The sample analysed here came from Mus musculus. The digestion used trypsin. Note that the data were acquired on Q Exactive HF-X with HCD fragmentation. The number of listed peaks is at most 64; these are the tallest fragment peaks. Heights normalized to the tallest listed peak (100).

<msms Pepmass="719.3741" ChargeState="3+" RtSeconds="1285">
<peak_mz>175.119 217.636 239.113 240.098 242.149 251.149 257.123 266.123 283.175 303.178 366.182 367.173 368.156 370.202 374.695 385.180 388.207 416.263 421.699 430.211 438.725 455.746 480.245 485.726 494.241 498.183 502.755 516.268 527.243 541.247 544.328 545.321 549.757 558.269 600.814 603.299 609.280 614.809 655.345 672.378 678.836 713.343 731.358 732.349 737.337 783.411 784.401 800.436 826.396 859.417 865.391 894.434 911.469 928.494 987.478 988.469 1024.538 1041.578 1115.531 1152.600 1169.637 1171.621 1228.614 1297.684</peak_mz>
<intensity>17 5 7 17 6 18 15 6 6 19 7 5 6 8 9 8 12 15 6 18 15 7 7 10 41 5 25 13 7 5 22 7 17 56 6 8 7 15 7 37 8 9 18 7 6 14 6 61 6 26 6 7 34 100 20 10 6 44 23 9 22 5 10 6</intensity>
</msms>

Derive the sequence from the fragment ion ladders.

Taking the precursor at m/z 719.3741 with its charge of 3+, we get a neutral mass of 2155.100 Da.

y series, read from the C-terminus, starting from water plus a proton (19.018):
y1 175.119: +156.101 = R
y2 303.178: +128.059 = Q
y3 416.263: +113.085 = L/I
y5 672.378: +256.115 = maybe Q + Q
y6 800.436: +128.058 = Q
y7 928.494: +128.058 = Q
y8 1041.578: +113.084 = L/I
y9 1169.637: +128.059 = Q
y10 1297.684: +128.047 = Q
Last y -> MH+ (whole peptide): 858.42 = a gap, not read here

Reading from the N-terminal end, the b series starts at a proton (1.007):
b2 251.149: +250.142 = a gap that may be H + L/I (this step gives no order)
b3 388.207: +137.058 = H
b4 516.268: +128.061 = Q
b5 603.299: +87.031 = S
b6 731.358: +128.059 = Q
b7 859.417: +128.059 = Q
b8 987.478: +128.061 = Q
b9 1115.531: +128.053 = Q
b10 1228.614: +113.083 = L/I

Reading, N- to C-terminus: [gap 250.142]HQSQQQQLQQ[gap 256.115]LQR (unresolved stretches are given as masses). L stands for leucine or isoleucine, which have the same mass.

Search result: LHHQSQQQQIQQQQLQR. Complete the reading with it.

Gap 250.142 -> LH (250.143)
Gap 256.115 -> QQ (256.117)
The whole peptide comes to 2155.099 Da, against 2155.100 measured.

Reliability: 0.99
Fragment matches: 175.12 (y1), 242.15 (internal-QI), 251.15 (b2), 257.12 (internal-QQ), 266.12 (internal-HQ), 303.18 (y2), 366.18 (b6++), 370.20 (b3-H2O), 385.18 (internal-QQQ), 388.21 (b3), 416.26 (y3), 421.70 (b7-NH3++), 430.21 (b7++), 485.73 (b8-NH3++), 494.24 (b8++), 516.27 (b4), 549.76 (b9-NH3++), 558.27 (b9++), 603.30 (b5), 614.81 (b10++), 655.35 (y5-NH3), 672.38 (y5), 678.84 (b11++), 713.34 (b6-H2O), 731.36 (b6), 783.41 (y6-NH3), 800.44 (y6), 859.42 (b7), 911.47 (y7-NH3), 928.49 (y7), 987.48 (b8), 1041.58 (y8), 1115.53 (b9), 1152.60 (y9-NH3), 1169.64 (y9), 1228.61 (b10), 1297.68 (y10)